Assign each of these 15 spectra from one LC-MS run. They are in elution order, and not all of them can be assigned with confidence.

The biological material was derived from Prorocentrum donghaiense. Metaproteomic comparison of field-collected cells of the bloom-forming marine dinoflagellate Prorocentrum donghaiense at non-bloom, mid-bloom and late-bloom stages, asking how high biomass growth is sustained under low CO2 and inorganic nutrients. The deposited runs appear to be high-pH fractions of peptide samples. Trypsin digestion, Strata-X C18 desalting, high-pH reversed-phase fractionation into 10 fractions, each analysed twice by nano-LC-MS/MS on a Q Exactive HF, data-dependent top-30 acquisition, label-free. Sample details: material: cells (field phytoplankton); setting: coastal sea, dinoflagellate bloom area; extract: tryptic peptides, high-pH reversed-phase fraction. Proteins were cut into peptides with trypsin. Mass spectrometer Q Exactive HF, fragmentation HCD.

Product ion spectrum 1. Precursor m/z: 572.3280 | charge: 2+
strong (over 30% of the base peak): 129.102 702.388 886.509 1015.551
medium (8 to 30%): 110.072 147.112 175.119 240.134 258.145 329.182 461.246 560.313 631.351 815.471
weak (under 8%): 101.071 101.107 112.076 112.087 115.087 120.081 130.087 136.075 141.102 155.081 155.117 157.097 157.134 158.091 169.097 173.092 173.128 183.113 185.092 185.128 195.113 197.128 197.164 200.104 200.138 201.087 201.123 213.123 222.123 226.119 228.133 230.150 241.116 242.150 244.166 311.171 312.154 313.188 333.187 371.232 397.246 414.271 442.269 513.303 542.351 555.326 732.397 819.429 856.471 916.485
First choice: KQ(deam)ALAAVQSAR (confidence 99%)
Formula: C48H86N16O16
Explained intensity: 61%
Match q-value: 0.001
Neutral mass: 1142.641 Da
Explained peaks: immonium Q at 101.071; a1 at 101.107; immonium R-NH3 at 112.087; internal AL-CO at 157.134; y1-NH3 at 158.091; internal Q(deam)A-CO at 173.092; y1 at 175.119; internal AL at 185.128; internal VQ-CO at 200.138; internal Q(deam)A at 201.087; internal VQ at 228.133; a2 at 230.150; b2-H2O at 240.134; b2-NH3 at 241.116; internal AAV at 242.150; b2 at 258.145; b3-H2O at 311.171; b3-NH3 at 312.154; b3 at 329.182; y3 at 333.187; a4 at 414.271; b4 at 442.269; y4 at 461.246; b5 at 513.303; y5 at 560.313; y6 at 631.351; y7 at 702.388; y8 at 815.471; y9 at 886.509; y10 at 1015.551

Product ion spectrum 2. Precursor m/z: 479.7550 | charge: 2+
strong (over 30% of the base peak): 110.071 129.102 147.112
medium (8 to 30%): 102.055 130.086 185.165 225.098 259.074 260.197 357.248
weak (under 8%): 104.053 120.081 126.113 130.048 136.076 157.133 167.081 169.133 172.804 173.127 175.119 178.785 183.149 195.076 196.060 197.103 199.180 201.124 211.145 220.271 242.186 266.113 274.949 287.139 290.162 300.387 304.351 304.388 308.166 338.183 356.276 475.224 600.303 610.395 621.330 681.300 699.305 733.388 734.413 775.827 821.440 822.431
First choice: HSIMSE(me)LK (confidence 85%)
Formula: C41H71N11O13S
Explained intensity: 69%
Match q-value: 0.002
Neutral mass: 957.495 Da
Explained peaks: immonium M at 104.053; immonium H at 110.071; y1-H2O at 129.102; y1-NH3 at 130.086; y1 at 147.112; internal SI-CO at 173.127; a2 at 197.103; internal SI at 201.124; b2 at 225.098; y2-H2O at 242.186; y2 at 260.197; b3 at 338.183; internal IMSE(me) at 475.224; y5 at 621.330; b6-H2O at 681.300; y6 at 734.413; y7 at 821.440

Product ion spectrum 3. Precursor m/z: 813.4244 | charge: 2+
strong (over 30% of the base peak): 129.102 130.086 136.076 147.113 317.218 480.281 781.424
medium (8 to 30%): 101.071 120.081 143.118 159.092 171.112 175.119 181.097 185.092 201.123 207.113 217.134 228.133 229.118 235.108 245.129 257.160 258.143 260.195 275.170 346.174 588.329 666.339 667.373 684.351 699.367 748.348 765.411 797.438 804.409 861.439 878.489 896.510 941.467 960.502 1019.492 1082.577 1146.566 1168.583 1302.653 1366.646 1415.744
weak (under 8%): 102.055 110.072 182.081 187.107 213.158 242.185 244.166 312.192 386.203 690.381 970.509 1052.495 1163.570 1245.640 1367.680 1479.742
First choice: LDSE(me)M(ox)K(me)IVGEYGLK (confidence 90%)
Formula: C72H120N16O24S
Explained intensity: 69%
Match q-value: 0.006
Neutral mass: 1624.834 Da
Explained peaks: immonium E at 102.055; y1-H2O at 129.102; y1-NH3 at 130.086; immonium Y at 136.076; internal GL-CO at 143.118; y1 at 147.113; internal GL at 171.112; a2 at 201.123; internal IV at 213.158; b2 at 229.118; y2-H2O at 242.185; y2 at 260.195; y3 at 317.218; y4 at 480.281; y6 at 666.339; y12-CH4SO 2+ at 667.373; b6-CH4SO at 684.351; y12 2+ at 699.367; b6 at 748.348; y7 at 765.411; p-CH4SO 2+ at 781.424; b7-CH4SO at 797.438; p-H2O 2+ at 804.409; b7 at 861.439; y8 at 878.489; b8-CH4SO at 896.510; b8 at 960.502; b10 at 1146.566; b12-CH4SO at 1302.653; b12 at 1366.646; b13-CH4SO at 1415.744; b13 at 1479.742

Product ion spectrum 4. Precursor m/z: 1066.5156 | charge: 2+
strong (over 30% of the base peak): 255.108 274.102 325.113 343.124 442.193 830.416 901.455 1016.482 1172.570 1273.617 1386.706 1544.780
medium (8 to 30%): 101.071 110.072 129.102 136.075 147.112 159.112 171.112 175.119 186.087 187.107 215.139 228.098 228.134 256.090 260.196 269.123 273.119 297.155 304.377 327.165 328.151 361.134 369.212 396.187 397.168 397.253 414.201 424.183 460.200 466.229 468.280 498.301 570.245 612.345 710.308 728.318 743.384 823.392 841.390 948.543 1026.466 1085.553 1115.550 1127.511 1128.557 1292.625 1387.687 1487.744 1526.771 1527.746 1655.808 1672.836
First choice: N(deam)GTSVQGTLTGVDASMNTHLK (confidence 95%)
Formula: C87H146N26O34S
Explained intensity: 69%
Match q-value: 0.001
Neutral mass: 2131.017 Da
Explained peaks: immonium Q at 101.071; immonium H at 110.072; y1-H2O at 129.102; y1 at 147.112; internal SV-CO at 159.112; internal QG at 186.087; internal SV at 187.107; internal TL at 215.139; internal VQ at 228.134; b3-H2O at 256.090; y2 at 260.196; b3 at 274.102; b4-H2O at 343.124; b4 at 361.134; y3 at 397.253; b5-H2O at 442.193; b5 at 460.200; y4 at 498.301; b6-H2O at 570.245; y5 at 612.345; b8-H2O at 728.318; y6 at 743.384; y7 at 830.416; y8 at 901.455; y9 at 1016.482; y10 at 1115.550; y11 at 1172.570; y12 at 1273.617; y13 at 1386.706; y14 at 1487.744; y15-H2O at 1526.771; y15-NH3 at 1527.746; y15 at 1544.780; y16-NH3 at 1655.808; y16 at 1672.836

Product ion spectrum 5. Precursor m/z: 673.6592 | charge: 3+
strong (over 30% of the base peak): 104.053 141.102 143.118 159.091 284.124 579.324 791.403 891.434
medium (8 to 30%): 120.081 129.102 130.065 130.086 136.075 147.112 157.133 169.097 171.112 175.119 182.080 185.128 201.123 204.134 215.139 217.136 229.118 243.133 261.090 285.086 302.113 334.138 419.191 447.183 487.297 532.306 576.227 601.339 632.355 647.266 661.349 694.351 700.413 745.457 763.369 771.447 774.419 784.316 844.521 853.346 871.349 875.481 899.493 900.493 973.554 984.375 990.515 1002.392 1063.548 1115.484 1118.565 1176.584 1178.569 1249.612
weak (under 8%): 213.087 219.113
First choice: SHGQSSAESMLLPN(deam)GYALR (confidence 90%)
Formula: C85H135N25O30S
Explained intensity: 27%
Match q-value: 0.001
Neutral mass: 2017.956 Da
Explained peaks: immonium M at 104.053; immonium Y at 136.075; y1 at 175.119; y5 at 579.324; y6 at 694.351; b8 at 784.316; y7 at 791.403; b9-H2O at 853.346; b9 at 871.349; b10-H2O at 984.375; b10 at 1002.392; b11 at 1115.484

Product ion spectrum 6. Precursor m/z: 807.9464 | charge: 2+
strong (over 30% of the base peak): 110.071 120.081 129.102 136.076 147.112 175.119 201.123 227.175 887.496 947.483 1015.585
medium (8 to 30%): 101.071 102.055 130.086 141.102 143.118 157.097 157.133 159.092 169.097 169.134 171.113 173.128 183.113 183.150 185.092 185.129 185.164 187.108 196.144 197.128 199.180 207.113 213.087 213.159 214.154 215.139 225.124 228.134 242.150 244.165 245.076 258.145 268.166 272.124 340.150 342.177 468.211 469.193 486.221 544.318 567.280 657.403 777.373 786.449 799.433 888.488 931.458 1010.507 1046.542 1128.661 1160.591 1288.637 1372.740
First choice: LLVQNVGLSAEVSER with an M+1 precursor (confidence 99%)
Formula: C69H120N20O24
Explained intensity: 24%
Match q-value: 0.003
Neutral mass: 1613.878 Da (M+1 peak)
Explained peaks: immonium Q at 101.071; immonium E at 102.055; y1 at 175.119; a2 at 199.180; b2 at 227.175; internal GLS at 258.145; internal VQN at 342.177; y7 at 777.373; y9 at 947.483; y10 at 1046.542; y11 at 1160.591; y12 at 1288.637

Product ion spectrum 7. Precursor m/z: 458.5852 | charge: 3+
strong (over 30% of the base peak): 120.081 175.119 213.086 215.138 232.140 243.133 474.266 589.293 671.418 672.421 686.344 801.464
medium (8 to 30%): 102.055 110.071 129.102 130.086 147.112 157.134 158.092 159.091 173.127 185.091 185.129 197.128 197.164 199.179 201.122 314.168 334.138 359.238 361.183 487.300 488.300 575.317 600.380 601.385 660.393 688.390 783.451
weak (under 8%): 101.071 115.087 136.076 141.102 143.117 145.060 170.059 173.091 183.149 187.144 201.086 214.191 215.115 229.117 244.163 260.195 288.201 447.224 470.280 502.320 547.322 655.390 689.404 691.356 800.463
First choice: no confident match
Neutral mass: 1372.734 Da

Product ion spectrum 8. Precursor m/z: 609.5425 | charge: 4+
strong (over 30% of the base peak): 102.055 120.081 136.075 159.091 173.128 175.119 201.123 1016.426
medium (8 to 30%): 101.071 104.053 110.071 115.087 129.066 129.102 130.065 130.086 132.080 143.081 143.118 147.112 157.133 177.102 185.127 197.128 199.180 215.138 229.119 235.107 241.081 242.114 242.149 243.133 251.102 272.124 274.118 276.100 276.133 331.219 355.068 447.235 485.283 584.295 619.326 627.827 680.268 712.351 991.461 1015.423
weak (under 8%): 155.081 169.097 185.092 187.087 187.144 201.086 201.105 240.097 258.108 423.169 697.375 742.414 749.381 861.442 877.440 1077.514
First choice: FQM(ox)QEEQELLQFHPWDRR with an M+2 precursor (confidence 80%)
Neutral mass: 2434.141 Da (M+2 peak)
Explained peaks: immonium Q at 101.071; immonium E at 102.055; immonium M at 104.053; immonium H at 110.071; immonium F at 120.081; immonium W at 159.091; y1 at 175.119; b2 at 276.133; y2 at 331.219; b3 at 423.169; y9 2+ at 627.827; b5 at 680.268; y5-NH3 at 712.351; y13 2+ at 877.440

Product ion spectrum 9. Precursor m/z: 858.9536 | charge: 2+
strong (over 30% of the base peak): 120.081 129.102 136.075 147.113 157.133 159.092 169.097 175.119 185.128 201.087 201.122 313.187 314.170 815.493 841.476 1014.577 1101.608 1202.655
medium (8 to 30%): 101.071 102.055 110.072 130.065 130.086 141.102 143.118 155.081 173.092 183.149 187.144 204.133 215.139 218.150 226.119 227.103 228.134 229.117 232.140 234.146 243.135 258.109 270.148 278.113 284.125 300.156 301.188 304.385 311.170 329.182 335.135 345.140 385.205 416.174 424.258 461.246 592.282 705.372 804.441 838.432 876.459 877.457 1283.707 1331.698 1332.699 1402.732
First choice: ALEAETSPIVIMATNR with an M+1 precursor (confidence 99%)
Formula: C73H126N20O25S
Explained intensity: 34%
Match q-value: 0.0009
Neutral mass: 1715.893 Da (M+1 peak)
Explained peaks: immonium E at 102.055; a2 at 157.133; y1 at 175.119; b2 at 185.128; b3 at 314.170; b4 at 385.205; y4 at 461.246; y5 at 592.282; y6 at 705.372; y7 at 804.441; y9 at 1014.577; y10 at 1101.608; y11 at 1202.655; y12 at 1331.698; y12 13C at 1332.699; y13 at 1402.732

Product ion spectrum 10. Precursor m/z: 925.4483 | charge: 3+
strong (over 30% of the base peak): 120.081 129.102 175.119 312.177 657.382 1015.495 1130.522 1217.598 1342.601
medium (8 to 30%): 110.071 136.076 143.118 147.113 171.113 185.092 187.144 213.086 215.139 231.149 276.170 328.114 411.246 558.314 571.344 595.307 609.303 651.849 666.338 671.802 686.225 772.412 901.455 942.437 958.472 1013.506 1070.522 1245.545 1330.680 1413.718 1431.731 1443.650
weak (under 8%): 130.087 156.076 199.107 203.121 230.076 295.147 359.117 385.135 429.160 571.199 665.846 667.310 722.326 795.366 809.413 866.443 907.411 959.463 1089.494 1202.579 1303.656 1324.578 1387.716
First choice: KFFEDKGFGFITPEDGGEDVFVHR with an M+1 precursor (confidence 99%)
Formula: C129H181N31O38
Explained intensity: 37%
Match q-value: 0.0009
Neutral mass: 2773.323 Da (M+1 peak)
Explained peaks: immonium H at 110.071; immonium F at 120.081; y1 at 175.119; internal DGG at 230.076; b2 at 276.170; y2 at 312.177; internal EDGG at 359.117; y3 at 411.246; y4 at 558.314; y5 at 657.382; b5 at 667.310; y6 at 772.412; y7 at 901.455; y8 at 958.472; y9 at 1015.495; y10 at 1130.522

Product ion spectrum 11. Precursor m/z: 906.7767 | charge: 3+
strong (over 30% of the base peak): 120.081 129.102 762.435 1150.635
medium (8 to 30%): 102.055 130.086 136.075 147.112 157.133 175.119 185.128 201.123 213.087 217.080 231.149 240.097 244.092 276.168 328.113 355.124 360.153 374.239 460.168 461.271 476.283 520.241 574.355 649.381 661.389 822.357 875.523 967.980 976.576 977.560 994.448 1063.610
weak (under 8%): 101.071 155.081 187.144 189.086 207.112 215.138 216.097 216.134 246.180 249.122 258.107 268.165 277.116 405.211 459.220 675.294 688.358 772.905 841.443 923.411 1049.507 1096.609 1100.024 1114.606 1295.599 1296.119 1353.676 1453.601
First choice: not identified
Neutral mass: 2717.308 Da

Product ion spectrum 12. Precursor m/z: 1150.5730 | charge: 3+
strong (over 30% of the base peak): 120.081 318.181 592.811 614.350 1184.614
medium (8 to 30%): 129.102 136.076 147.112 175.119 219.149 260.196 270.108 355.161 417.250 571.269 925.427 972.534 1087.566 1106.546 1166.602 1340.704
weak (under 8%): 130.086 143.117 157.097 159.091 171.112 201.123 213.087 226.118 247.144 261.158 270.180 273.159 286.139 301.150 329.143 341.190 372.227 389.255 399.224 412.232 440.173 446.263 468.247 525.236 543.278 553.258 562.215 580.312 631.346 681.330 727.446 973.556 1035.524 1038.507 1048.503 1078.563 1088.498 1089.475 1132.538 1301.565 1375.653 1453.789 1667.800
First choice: GLFVYDPSRAPGDYENGGVLGVPN(deam)GSTLPAGELK with an M+2 precursor (confidence 90%)
Formula: C154H235N39O51
Explained intensity: 77%
Neutral mass: 3448.697 Da (M+2 peak)
Explained peaks: immonium F at 120.081; y1-H2O at 129.102; y1-NH3 at 130.086; immonium Y at 136.076; a2 at 143.117; y1 at 147.112; internal GV at 157.097; b2 at 171.112; internal DP at 213.087; internal FV-CO at 219.149; internal APG at 226.118; internal FV at 247.144; y2 at 260.196; internal LF at 261.158; internal PGD at 270.108; internal GVL at 270.180; b3 at 318.181; internal PSR at 341.190; internal PAGE at 355.161; a4 at 389.255; internal STLP at 399.224; internal PSRA at 412.232; b4 at 417.250; y4 at 446.263; internal PAGEL at 468.247; internal FVYD at 525.236; internal PGDYE at 562.215; internal PN(deam)GSTL at 571.269; b5 at 580.312; y12 2+ at 592.811; y6 at 614.350; y10 at 972.534; b9 at 1035.524; y11 at 1087.566; y12-H2O at 1166.602; y12 at 1184.614; y14 at 1340.704; b13 at 1375.653; y15 at 1453.789

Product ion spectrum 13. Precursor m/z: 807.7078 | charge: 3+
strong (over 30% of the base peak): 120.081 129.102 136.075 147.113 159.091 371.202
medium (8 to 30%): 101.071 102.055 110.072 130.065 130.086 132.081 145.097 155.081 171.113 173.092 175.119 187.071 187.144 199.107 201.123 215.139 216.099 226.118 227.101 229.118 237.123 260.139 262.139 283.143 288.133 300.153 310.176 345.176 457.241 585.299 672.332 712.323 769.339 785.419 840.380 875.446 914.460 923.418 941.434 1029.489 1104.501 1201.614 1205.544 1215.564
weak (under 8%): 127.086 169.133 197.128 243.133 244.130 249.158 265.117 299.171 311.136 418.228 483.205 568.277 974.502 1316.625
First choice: RVDPEDGTAYTWDELSQFYK with an M+1 precursor (confidence 95%)
Formula: C109H154N26O37
Explained intensity: 77%
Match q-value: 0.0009
Neutral mass: 2420.102 Da (M+1 peak)
Explained peaks: immonium Q at 101.071; immonium E at 102.055; b2-NH3 2+ at 120.081; y1-H2O at 129.102; y1-NH3 at 130.086; immonium Y at 136.075; internal TA-CO at 145.097; y1 at 147.113; internal TA-H2O at 155.081; immonium W at 159.091; internal TA at 173.092; internal PE-CO at 199.107; internal LS at 201.123; internal EL-CO at 215.139; internal SQ at 216.099; b4-NH3 2+ at 226.118; internal PE at 227.101; internal YT-CO at 237.123; internal EL at 243.133; internal TW-CO at 260.139; internal YT at 265.117; internal FY-CO at 283.143; internal TW at 288.133; y2 at 310.176; internal FY at 311.136; b3 at 371.202; y3 at 457.241; y4-NH3 at 568.277; y4 at 585.299; y5 at 672.332; b6 at 712.323; b7 at 769.339; y6 at 785.419; y7 at 914.460; b9-H2O at 923.418; b9 at 941.434; y8 at 1029.489; b10 at 1104.501; b11 at 1205.544; y9 at 1215.564; y10 at 1316.625

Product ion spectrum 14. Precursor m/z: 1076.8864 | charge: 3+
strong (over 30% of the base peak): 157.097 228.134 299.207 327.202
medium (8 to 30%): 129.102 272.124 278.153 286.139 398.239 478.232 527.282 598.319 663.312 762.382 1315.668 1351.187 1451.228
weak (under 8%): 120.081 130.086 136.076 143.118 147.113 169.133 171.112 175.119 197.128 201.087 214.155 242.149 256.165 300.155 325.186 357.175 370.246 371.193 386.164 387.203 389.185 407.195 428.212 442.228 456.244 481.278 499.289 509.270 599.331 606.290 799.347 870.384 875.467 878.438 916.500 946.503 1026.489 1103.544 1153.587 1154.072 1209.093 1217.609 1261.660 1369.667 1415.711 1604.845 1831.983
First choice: AAAVAEAPAK(carb)TEEDARPVFPFAAIVGQAEMK (confidence 70%) / (carb)-AAAVAEAPAKTEEDARPVFPFAAIVGQAEMK (confidence 5%)
Neutral mass: 3227.637 Da
Explained peaks (top candidate): immonium F at 120.081; y1-H2O at 129.102; y1-NH3 at 130.086; y1 at 147.113; y2 at 278.153; y3-H2O at 389.185; y3 at 407.195; y4 at 478.232; y10 2+ at 509.270; y5 at 606.290; y6 at 663.312; y7 at 762.382; y8 at 875.467; y17 2+ at 916.500; y9 at 946.503; b12 at 1153.587; y12 at 1261.660; y15 at 1604.845; y17 at 1831.983

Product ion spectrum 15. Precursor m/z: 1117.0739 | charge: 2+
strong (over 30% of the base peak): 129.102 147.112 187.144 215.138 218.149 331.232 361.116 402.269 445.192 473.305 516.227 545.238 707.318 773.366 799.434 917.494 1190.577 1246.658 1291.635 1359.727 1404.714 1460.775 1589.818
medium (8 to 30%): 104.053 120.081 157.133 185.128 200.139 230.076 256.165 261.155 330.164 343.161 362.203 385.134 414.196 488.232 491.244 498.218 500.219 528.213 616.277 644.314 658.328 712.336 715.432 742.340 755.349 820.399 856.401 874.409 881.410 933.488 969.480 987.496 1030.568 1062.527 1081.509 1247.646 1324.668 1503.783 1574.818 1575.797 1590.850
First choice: AIMNDLAVLTGAELISEETGGK with an M+1 precursor (confidence 99%)
Formula: C95H162N24O35S
Explained intensity: 41%
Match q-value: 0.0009
Neutral mass: 2232.133 Da (M+1 peak)
Explained peaks: immonium M at 104.053; y1-H2O at 129.102; y1 at 147.112; a2 at 157.133; b2 at 185.128; y3 at 261.155; internal ISE at 330.164; internal NDL at 343.161; internal MND at 361.116; y4 at 362.203; internal NDLA at 414.196; y5 at 491.244; b5-NH3 at 528.213; b5 at 545.238; b6 at 658.328; y7 at 707.318; b7-NH3 at 712.336; y8 at 820.399; y9 at 933.488; y10 at 1062.527; y12 at 1190.577; y13 at 1291.635; y14 at 1404.714; y15 at 1503.783; y16 at 1574.818